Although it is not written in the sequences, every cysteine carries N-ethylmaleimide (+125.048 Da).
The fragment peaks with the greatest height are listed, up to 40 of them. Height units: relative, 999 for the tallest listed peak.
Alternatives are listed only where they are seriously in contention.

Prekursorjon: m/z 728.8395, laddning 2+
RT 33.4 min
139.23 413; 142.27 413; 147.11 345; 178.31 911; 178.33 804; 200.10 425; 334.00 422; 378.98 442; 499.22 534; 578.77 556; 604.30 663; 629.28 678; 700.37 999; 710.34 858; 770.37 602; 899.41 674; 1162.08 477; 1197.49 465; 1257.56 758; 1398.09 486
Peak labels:
147.11  y1
770.37  y6
899.41  y7
1257.56  y10
629.28  y10^2
200.10  b2
1197.49  b10
Peptide candidates:
#1 AQNMLEHEDEIK	high
Modified residues: none
Precursor error: -1.3 ppm
Bonds covered: 5 of 11
Measured neutral mass: 1455.664 Da
Order not shown by the fragments: A1-Q2, N3-L5, H7-E10

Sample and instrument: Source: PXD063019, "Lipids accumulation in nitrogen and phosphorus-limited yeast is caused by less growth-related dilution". Species in the dataset: Yarrowia lipolytica and Rhodotorula toruloides. The sample: strain: IFO0880; material: cells; method: label-free data-dependent acquisition, Orbitrap Fusion Lumos. Digestion of the proteins employed trypsin. The fragmentation method was HCD.